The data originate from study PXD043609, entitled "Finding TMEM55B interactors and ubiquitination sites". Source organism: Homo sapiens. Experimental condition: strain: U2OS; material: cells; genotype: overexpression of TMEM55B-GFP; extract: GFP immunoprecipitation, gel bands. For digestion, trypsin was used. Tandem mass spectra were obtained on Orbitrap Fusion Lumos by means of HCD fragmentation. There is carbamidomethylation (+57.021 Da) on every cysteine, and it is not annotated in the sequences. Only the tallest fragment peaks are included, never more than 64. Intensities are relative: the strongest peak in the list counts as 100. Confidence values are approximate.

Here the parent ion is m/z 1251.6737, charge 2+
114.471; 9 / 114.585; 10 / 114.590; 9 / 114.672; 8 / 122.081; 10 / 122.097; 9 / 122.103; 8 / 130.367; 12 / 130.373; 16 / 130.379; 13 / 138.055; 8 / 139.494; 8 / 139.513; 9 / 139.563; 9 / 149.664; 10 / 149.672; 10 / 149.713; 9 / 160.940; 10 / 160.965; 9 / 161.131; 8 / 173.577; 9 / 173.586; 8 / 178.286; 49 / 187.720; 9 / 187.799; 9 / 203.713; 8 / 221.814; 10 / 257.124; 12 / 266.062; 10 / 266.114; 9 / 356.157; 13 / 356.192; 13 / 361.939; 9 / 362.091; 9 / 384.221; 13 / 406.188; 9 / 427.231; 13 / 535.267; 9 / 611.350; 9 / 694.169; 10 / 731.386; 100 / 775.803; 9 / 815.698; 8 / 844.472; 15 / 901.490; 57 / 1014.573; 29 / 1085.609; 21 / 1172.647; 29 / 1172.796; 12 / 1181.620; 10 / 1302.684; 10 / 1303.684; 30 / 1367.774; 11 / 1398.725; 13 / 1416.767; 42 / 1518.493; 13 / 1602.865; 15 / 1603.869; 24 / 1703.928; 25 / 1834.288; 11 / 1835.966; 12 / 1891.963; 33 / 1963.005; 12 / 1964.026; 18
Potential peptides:
  VQQALAGMTSVLMSAIGLPVCLSR: very likely, 90%
Elemental formula: C107H188N30O32S3
Monoisotopic mass: 2501.3168 Da
Precursor mass error: +6.4 ppm
Explained intensity: 51%
Backbone bonds with an ion: 15 of 23
Protein match: Probable E3 ubiquitin-protein ligase DTX2 (DTX2, Q86UW9)
Taxon: Homo sapiens
Observed mass: 2501.333 Da
Order not shown by the fragments: V1-Q3, G7-M8, S10-V11, P19-V20, C21-R24
Fragment ions:
int(QQ) 257.124
b3+ 356.192
int(QALA) 384.221
b4+ 427.231
y4+ 535.267
b6+ 611.350
y6+ 731.386
y7+ 844.472
y8+ 901.490
y9+ 1014.573
y10+ 1085.609
y11+ 1172.647
b12-H2O+ 1181.620
y12+ 1303.684
y13+ 1416.767
y15+ 1602.865
y15+ 13C 1603.869
y16+ 1703.928
y18+ 1891.963
y19+ 1963.005